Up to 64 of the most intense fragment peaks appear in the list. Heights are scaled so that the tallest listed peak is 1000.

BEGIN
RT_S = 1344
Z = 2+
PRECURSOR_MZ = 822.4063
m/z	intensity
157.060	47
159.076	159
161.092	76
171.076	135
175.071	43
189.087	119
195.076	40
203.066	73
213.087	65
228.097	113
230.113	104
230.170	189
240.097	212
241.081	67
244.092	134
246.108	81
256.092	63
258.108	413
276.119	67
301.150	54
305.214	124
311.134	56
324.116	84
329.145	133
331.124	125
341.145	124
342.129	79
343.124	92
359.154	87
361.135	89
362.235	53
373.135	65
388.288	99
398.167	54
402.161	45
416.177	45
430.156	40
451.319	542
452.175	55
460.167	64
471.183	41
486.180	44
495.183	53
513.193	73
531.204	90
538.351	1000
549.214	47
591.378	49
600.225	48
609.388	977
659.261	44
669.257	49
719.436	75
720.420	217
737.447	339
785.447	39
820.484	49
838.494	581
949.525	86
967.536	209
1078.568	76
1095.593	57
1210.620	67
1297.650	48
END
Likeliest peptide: TSSASDQETQASK(tmtpro)
P(correct): 99%
Modified residues: a TMTpro tag on K13; Monoisotopic mass: 1642.7971 Da; Error: +0.6 ppm; Source protein: Serine/threonine-protein kinase MRCK beta (Cdc42bpb, Q7TT50); Position in protein: 968-980; Taxon: Mus musculus; Neutral mass: 1642.798 Da
Peak labels: 451.319 -> y1 | 538.351 -> y2 | 609.388 -> y3 | 737.447 -> y4 | 838.494 -> y5 | 967.536 -> y6 | 1095.593 -> y7 | 1210.620 -> y8 | 1297.650 -> y9 | 189.087 -> b2 | 276.119 -> b3 | 549.214 -> b6 | 591.378 -> y3-H2O | 719.436 -> y4-H2O | 720.420 -> y4-NH3 | 820.484 -> y5-H2O | 949.525 -> y6-H2O | 1078.568 -> y7-NH3 | 171.076 -> b2-H2O | 258.108 -> b3-H2O | 329.145 -> b4-H2O | 416.177 -> b5-H2O | 531.204 -> b6-H2O | 659.261 -> b7-H2O | 161.092 -> a2 | 157.060 -> int. SS-H2O | 159.076 -> int. SA | 175.071 -> int. SS | 203.066 -> int. SD | 228.097 -> int. SSA-H2O | 230.113 -> int. TQ | 244.092 -> int. DQ | 246.108 -> int. SSA | 301.150 -> int. TQA | 331.124 -> int. SDQ | 341.145 -> int. QET-H2O | 359.154 -> int. QET | 361.135 -> int. SASD | 373.135 -> int. DQE | 402.161 -> int. ASDQ | 460.167 -> int. SDQE | 305.214 -> intact tag

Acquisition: The sample comes from Mus musculus. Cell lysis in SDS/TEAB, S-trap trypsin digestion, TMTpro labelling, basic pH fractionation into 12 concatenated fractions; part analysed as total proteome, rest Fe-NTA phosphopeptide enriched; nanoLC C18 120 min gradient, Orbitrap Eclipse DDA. The protein sample was treated with trypsin for digestion.